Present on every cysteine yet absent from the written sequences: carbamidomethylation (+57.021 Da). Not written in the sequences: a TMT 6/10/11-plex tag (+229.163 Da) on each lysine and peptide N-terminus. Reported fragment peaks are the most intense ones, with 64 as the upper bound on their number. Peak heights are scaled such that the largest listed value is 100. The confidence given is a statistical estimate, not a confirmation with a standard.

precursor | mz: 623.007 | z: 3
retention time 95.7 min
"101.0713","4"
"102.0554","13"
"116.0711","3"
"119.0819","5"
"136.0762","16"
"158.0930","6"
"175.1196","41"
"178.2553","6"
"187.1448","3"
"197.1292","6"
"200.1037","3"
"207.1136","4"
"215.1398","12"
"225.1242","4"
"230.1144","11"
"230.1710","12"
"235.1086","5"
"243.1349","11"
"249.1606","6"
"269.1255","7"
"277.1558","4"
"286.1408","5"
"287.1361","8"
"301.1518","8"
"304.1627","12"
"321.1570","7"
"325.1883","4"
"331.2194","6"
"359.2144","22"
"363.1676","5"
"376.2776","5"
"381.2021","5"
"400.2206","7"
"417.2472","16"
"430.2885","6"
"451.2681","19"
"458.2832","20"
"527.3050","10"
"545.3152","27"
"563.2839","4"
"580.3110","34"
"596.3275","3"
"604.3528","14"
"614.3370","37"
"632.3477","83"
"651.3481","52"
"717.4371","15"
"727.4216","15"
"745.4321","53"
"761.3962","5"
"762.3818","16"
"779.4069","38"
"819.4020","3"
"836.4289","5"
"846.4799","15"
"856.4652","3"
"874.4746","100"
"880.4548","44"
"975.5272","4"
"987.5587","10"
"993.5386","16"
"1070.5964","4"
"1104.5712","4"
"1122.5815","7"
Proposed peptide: EVSSLELTQAYLER
ID confidence: secure, 99%
Lower-ranked matches: none
Chemical formula: C79[13C]4H136N19[15N]O28
Theoretical neutral mass: 1865.9937 Da
Matched intensity: 93%
Backbone bonds with an ion: 13 of 13
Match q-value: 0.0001
Precursor neutral mass: 1865.999 Da
Stretches of unproven order: none
Identified fragments: 101.07 (imm. Q), 102.06 (imm. E), 136.08 (imm. Y), 158.09 (y1-NH3), 175.12 (y1), 187.14 (internal LT-CO), 197.13 (internal LT-H2O), 200.10 (internal QA), 207.11 (internal AY-CO), 215.14 (internal LT), 225.12 (internal LE-H2O), 230.11 (internal TQ), 230.17 (tag ion), 235.11 (internal AY), 243.13 (internal LE), 249.16 (internal YL-CO), 277.16 (internal YL), 287.14 (y2-NH3), 301.15 (internal TQA), 304.16 (y2), 331.22 (a1), 359.21 (b1), 363.17 (internal QAY), 381.20 (y6-H2O++), 400.22 (y3-NH3), 417.25 (y3), 430.29 (a2), 458.28 (b2), 527.31 (b3-H2O), 545.32 (b3), 563.28 (y4-NH3), 580.31 (y4), 604.35 (a4), 614.34 (b4-H2O), 632.35 (b4), 651.35 (y5), 717.44 (a5), 727.42 (b5-H2O), 745.43 (b5), 761.40 (y6-H2O), 762.38 (y6-NH3), 779.41 (y6), 846.48 (a6), 856.47 (b6-H2O), 874.47 (b6), 880.45 (y7), 975.53 (y8-H2O), 987.56 (b7), 993.54 (y8), 1070.60 (b8-H2O), 1104.57 (y9-H2O), 1122.58 (y9)

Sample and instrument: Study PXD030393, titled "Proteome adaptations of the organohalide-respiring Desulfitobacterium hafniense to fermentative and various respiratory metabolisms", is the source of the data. Taxon: Desulfitobacterium hafniense DCB-2. The sample: strain: DCB-2; material: cells; extract: OFF-Gel peptide fraction; fraction: 01. The peptides come from proteins digested with trypsin. Fragmentation by HCD; spectra measured on Orbitrap Fusion Lumos.